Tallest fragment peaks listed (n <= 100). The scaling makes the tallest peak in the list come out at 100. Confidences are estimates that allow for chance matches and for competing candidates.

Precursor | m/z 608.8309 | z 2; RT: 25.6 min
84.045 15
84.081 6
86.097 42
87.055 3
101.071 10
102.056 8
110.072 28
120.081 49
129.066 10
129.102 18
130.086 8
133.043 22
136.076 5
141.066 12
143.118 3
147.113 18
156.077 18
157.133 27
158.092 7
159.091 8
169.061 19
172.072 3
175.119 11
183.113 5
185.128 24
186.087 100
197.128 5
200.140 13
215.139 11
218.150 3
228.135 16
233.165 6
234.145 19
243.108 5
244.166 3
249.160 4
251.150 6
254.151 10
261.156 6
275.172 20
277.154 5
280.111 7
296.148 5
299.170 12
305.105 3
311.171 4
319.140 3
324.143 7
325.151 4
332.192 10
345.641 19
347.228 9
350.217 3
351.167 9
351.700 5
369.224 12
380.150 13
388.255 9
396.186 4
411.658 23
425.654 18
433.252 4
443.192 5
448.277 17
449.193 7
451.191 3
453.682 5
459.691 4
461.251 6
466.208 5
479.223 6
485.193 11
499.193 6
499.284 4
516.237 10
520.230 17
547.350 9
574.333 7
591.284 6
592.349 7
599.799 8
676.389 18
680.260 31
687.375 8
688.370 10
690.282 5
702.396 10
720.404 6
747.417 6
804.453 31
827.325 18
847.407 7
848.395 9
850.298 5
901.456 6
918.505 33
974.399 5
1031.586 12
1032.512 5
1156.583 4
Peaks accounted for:
ion	m/z
y1 +K	147.11
y2 +S	234.15
y3 +L	347.23
y4 +T	448.28
y5 +V	547.35
y6 +E	676.39
y7 +A	747.42
y8 +G	804.45
y9 +N	918.51
y10 +L	1031.59
b2 +AN	186.09
b3 +L	299.17
y1-H2O	129.10
y1-NH3	130.09
y9-NH3	901.46
b2-NH3	169.06
b4-NH3	396.19
a2	158.09
internal NGA	243.11
imm(E-H2O)	84.05
imm(K-NH3)	84.08
imm(L/I)	86.10
imm(N)	87.06
imm(E)	102.06
Top hit: ANLNGAEVTLSK, probability 99%
PTMs: none
Elemental formula: C51H89N15O19
Error: +1.1 ppm
Explained intensity: 37%
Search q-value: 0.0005
From protein: Complement component 1 Q subcomponent-binding protein, mitochondrial (PSYICH_LOCUS7990, A0A9P0CRZ9)
Residues: 106-117
Protein's organism: Psylliodes chrysocephalus
Observed mass: 1215.647 Da
Residues whose order the peaks leave open: A1-N2

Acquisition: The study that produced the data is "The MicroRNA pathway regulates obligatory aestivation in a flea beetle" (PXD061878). Species: Psylliodes chrysocephalus. Recorded for this sample: material: whole body, adult females (pool of 4). Protease for the digest: trypsin. Instrument: Q Exactive (fragmentation by HCD).